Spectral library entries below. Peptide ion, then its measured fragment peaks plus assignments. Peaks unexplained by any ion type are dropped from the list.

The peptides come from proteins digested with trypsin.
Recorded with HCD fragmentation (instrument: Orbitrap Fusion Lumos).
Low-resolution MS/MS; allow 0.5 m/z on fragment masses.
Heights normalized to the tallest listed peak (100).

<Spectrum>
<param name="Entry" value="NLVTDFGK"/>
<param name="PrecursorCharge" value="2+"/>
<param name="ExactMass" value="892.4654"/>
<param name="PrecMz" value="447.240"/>
<masses>200.25 204.25 228.22 310.28 327.29 351.31 352.28 466.30 467.29 549.39 567.36 568.34 648.41 666.42 667.33 779.47</masses>
<heights>95 20 22 4 9 46 9 21 6 5 74 25 7 100 43 6</heights>
<assignment>"a2" "y2" "b2" "b3-NH3" "b3" "y3" "y3 M+1" "y4" "y4 M+1" "y5-H2O" "y5" "y5 M+1" "y6-H2O" "y6" "y6 M+1" "y7"</assignment>
</Spectrum>
Confidence: 99%